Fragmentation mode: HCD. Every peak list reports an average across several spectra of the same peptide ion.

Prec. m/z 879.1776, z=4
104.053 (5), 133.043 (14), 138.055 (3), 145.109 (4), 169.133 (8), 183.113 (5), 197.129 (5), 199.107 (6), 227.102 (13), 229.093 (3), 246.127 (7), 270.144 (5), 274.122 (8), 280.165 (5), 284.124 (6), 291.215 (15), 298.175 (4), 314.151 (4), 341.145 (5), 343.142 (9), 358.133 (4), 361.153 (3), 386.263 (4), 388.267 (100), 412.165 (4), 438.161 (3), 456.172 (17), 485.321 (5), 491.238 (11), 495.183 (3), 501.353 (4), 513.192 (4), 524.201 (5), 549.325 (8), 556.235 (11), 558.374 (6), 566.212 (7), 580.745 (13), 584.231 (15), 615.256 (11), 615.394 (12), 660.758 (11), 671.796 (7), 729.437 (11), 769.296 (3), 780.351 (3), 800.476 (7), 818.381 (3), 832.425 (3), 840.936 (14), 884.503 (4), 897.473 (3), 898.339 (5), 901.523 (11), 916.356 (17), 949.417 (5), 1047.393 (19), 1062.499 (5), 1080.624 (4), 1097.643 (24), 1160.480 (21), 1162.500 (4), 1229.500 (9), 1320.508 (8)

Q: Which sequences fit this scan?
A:
#1 (+144.10)-NYS(+79.97)PTEMIC(+57.02)ISSLLPEGGDGAPVTANGGLPK(+144.10), confident, 98%

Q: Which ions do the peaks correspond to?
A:
mz,ion
104.053,M immonium
133.043,C(cam) immonium
145.109,tag ion
169.133,int PV-CO
197.129,int PV
199.107,int PT
227.102,int PE
229.093,int NGG
246.127,int IC(+57.02)-CO
274.122,int IC(+57.02)
280.165,int PVT-H2O
284.124,int PEG
291.215,y1+
298.175,int PVT
341.145,int PEGG
343.142,int C(+57.02)IS-H2O
361.153,int C(+57.02)IS
388.267,y2+
456.172,int PEGGD
491.238,b3-H3PO4+
501.353,y3+
513.192,int PEGGDG
549.325,y10++
558.374,y4+
615.394,y5+
729.437,y6+
769.296,b5-H2O+
800.476,y7+
818.381,b6-H3PO4+
832.425,y17-NH3++
840.936,y17++
884.503,y8-NH3+
897.473,y18++
898.339,b6-H2O+
901.523,y8+
916.356,b6+
949.417,b7-H3PO4+
1047.393,b7+
1062.499,b8-H3PO4+
1080.624,y10-NH3+
1097.643,y10+
1160.480,b8+
1320.508,b9+